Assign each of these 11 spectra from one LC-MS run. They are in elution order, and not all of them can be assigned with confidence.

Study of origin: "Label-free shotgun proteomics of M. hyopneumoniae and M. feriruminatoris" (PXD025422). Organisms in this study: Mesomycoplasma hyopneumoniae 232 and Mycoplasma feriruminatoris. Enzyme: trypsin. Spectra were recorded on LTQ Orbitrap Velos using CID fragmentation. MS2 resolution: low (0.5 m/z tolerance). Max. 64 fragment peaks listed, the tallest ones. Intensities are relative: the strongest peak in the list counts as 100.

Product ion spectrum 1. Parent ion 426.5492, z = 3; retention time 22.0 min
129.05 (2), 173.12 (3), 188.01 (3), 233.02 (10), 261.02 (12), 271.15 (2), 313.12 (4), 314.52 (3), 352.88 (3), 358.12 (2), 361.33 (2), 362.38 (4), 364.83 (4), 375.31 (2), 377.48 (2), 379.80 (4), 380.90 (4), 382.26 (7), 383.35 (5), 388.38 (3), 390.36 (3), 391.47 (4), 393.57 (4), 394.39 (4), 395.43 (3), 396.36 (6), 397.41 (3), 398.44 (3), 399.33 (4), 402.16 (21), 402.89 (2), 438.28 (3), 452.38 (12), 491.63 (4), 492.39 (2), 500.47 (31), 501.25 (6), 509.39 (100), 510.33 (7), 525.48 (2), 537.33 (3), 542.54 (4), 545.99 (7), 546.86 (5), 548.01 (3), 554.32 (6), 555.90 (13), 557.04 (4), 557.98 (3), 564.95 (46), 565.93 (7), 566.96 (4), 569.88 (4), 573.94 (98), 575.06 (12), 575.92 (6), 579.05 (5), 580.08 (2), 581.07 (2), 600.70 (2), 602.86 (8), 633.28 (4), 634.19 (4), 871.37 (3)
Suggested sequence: MENTNLHYKK
Estimated probability: 0.95
Precursor error: +1.8 ppm | Organism: Mesomycoplasma hyopneumoniae | Measured neutral mass: 1276.626 Da | Residues the ladder does not order: N5-H7, Y8-K10
Marked peaks:
438.28	y3
402.16	y6++
452.38	y7++
509.39	y8++
573.94	y9++
261.02	b2
500.47	y8-H2O++
564.95	y9-H2O++
233.02	a2

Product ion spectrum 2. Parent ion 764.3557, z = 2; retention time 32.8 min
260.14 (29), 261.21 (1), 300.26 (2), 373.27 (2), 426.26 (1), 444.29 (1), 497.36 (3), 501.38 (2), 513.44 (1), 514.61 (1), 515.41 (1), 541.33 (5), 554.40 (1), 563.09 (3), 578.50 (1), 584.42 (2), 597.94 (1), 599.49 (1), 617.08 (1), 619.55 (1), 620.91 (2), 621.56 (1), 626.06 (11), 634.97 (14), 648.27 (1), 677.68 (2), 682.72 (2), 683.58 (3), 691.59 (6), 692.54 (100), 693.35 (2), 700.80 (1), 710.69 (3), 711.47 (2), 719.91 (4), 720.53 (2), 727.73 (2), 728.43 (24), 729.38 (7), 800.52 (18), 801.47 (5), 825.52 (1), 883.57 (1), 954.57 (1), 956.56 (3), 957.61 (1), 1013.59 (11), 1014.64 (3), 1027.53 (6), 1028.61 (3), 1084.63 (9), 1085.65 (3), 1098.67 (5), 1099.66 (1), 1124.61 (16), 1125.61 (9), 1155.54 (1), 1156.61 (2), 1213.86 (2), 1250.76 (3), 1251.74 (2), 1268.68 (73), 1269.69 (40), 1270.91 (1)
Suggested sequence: no peptide assigned
Measured neutral mass: 1526.697 Da

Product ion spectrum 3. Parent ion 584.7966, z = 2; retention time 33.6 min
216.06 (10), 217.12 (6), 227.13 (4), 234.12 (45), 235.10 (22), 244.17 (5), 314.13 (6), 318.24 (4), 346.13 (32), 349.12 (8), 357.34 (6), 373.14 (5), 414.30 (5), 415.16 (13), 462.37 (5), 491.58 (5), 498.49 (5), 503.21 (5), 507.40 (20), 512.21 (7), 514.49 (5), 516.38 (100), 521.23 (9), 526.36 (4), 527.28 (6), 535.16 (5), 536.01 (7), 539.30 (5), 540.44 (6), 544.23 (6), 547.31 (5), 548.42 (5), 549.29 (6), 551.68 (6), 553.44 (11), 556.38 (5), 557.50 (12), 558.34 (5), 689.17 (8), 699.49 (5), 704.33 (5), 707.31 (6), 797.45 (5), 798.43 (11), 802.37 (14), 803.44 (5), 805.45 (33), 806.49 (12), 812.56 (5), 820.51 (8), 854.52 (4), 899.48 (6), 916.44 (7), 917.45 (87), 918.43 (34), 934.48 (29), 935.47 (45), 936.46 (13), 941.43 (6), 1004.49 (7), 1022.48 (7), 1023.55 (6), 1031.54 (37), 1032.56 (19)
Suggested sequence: none found
Measured neutral mass: 1167.579 Da

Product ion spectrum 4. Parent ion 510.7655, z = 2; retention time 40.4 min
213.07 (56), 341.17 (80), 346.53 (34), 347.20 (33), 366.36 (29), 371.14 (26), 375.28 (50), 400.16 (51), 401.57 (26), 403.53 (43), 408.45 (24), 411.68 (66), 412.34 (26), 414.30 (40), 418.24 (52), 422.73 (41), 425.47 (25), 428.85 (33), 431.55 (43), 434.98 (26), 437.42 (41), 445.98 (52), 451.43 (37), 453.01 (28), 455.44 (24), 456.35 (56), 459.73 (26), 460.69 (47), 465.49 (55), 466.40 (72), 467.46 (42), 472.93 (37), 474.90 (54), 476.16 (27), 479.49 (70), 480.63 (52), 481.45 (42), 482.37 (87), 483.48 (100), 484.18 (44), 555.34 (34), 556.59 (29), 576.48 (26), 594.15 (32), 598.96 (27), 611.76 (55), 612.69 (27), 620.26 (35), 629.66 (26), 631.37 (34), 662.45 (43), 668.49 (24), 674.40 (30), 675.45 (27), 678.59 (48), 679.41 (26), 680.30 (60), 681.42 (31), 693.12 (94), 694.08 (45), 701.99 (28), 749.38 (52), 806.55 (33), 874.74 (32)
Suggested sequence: no confident match
Measured neutral mass: 1019.516 Da

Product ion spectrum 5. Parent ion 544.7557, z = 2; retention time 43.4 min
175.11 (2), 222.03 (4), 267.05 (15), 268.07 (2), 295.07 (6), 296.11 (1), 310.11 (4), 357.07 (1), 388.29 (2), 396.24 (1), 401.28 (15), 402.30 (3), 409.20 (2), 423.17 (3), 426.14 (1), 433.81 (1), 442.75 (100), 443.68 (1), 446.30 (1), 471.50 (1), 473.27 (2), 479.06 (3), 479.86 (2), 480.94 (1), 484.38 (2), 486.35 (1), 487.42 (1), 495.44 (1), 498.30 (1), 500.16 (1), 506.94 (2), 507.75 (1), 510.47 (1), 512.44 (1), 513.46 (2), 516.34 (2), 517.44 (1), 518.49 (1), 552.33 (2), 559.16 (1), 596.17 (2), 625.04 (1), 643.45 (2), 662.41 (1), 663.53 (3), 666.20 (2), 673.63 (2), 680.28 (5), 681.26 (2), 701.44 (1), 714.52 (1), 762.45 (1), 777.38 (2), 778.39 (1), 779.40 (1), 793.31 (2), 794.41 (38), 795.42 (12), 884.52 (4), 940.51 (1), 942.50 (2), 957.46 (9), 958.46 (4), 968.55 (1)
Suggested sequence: MYNQEIYK
Estimated probability: 0.98
Precursor error: -3.7 ppm | Organism: Mesomycoplasma hyopneumoniae | Measured neutral mass: 1087.497 Da | Residues the ladder does not order: Q4-E5
Marked peaks:
310.11	y2
423.17	y3
680.28	y5
794.41	y6
957.46	y7
295.07	b2
942.50	b7
267.05	a2
681.26	y5 13C
795.42	y6 13C
958.46	y7 13C

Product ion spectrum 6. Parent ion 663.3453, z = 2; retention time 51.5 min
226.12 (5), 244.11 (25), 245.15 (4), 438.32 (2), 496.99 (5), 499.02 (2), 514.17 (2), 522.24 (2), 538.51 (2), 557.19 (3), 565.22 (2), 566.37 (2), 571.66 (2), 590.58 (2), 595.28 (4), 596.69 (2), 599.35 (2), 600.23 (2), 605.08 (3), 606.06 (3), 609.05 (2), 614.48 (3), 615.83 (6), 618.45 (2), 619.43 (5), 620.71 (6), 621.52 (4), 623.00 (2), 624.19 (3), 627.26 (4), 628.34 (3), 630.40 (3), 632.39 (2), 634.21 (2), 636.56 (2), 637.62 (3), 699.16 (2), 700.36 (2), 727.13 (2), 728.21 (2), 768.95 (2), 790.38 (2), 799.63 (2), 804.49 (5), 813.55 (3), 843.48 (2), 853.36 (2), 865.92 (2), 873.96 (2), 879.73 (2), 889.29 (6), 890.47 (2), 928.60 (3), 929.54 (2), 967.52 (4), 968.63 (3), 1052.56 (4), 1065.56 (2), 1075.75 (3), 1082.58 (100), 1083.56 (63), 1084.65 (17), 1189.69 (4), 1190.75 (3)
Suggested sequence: RGSLAGYVYDPK
Estimated probability: 0.70
Measured neutral mass: 1324.676 Da
Marked peaks:
244.11	y2
804.49	b8
967.52	b9
1082.58	b10
226.12	y2-H2O
1065.56	b10-NH3
1083.56	b10 13C

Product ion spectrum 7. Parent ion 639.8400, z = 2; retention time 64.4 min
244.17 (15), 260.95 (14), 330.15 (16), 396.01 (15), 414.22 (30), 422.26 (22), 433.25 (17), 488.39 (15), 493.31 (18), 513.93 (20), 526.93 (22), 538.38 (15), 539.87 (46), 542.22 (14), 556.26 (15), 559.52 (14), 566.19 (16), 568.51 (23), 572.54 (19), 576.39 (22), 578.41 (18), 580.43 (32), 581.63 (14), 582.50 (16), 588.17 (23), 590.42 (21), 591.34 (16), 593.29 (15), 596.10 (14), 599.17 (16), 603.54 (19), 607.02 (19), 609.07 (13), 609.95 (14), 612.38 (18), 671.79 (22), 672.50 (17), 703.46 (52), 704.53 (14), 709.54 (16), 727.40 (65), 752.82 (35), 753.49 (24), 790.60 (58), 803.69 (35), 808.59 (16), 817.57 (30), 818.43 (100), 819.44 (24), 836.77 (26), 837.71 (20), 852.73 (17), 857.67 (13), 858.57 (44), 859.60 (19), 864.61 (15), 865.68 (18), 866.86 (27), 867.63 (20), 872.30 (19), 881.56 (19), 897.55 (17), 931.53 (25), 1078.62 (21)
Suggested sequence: none found
Measured neutral mass: 1277.665 Da

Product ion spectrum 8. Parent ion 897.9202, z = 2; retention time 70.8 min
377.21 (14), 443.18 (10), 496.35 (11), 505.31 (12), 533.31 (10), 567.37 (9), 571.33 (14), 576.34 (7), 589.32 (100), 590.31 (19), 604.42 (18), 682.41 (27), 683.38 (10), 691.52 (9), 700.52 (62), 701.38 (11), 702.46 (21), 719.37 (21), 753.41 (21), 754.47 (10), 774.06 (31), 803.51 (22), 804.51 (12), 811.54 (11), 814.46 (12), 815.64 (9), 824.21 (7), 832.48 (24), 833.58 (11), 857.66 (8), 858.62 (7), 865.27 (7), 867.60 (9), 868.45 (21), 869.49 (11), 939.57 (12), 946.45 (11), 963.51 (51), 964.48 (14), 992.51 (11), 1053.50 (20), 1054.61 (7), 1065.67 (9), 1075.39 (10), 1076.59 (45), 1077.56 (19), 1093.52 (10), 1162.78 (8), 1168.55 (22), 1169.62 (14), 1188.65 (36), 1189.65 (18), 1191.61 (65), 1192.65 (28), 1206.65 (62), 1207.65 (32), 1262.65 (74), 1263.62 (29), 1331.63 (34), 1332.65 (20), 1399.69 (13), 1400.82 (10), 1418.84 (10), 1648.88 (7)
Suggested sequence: unknown
Measured neutral mass: 1793.826 Da

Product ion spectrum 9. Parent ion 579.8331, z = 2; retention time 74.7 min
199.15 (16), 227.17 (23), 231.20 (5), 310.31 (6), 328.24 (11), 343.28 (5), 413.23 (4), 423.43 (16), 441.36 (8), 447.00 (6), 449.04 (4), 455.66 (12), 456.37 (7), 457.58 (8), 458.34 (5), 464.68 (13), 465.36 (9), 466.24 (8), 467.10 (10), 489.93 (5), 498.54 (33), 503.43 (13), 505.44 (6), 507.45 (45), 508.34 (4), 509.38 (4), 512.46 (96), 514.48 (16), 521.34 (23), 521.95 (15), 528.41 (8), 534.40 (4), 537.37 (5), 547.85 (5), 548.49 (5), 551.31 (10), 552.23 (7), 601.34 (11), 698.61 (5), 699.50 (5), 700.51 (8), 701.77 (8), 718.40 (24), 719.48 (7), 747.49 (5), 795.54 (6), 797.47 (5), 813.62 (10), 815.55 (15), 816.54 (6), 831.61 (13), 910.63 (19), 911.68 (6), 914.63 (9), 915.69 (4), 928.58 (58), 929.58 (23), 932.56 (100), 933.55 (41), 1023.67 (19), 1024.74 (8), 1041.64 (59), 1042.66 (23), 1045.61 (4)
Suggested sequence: ILTLKEDDLV
Estimated probability: 0.98
Precursor error: -2.3 ppm | Organism: Mesomycoplasma hyopneumoniae | Measured neutral mass: 1157.652 Da | Residues the ladder does not order: K5-E6
Marked peaks:
231.20	y2
718.40	y6
831.61	y7
932.56	y8
467.10	y8++
1045.61	y9
227.17	b2
328.24	b3
441.36	b4
698.61	b6
813.62	b7
928.58	b8
1041.64	b9
521.34	b9++
700.51	y6-H2O
914.63	y8-H2O
514.48	y9-H2O++
310.31	b3-H2O
423.43	b4-H2O
795.54	b7-H2O
910.63	b8-H2O
1023.67	b9-H2O
199.15	a2
719.48	y6 13C
911.68	b8-H2O 13C
915.69	y8-H2O 13C
929.58	b8 13C
933.55	y8 13C
1024.74	b9-H2O 13C
1042.66	b9 13C

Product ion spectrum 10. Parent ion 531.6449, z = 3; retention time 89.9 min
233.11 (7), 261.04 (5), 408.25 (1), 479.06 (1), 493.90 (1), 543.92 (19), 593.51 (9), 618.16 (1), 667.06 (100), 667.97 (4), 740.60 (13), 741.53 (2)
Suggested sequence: LFFVPNYINPLKK
Estimated probability: 0.90
Precursor error: +0.1 ppm | Organism: Mesomycoplasma hyopneumoniae | Measured neutral mass: 1591.913 Da | Residues the ladder does not order: P5-K13
Marked peaks:
543.92	y9++
593.51	y10++
667.06	y11++
740.60	y12++
261.04	b2
408.25	b3
233.11	a2

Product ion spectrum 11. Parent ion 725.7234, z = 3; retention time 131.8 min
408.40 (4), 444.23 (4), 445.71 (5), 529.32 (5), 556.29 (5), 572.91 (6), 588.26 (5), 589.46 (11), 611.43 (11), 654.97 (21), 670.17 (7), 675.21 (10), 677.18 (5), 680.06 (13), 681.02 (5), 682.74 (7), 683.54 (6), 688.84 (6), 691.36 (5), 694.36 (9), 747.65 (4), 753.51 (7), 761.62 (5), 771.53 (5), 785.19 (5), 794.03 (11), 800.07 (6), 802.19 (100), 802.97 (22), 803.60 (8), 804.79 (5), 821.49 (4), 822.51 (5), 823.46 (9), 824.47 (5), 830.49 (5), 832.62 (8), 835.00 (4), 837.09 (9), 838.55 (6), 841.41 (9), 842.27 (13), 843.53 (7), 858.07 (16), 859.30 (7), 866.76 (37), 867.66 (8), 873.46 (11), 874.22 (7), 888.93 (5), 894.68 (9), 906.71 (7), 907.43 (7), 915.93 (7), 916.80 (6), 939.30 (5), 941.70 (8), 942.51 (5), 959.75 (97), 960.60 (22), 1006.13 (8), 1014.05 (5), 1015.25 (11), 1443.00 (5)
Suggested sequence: none found
Measured neutral mass: 2174.148 Da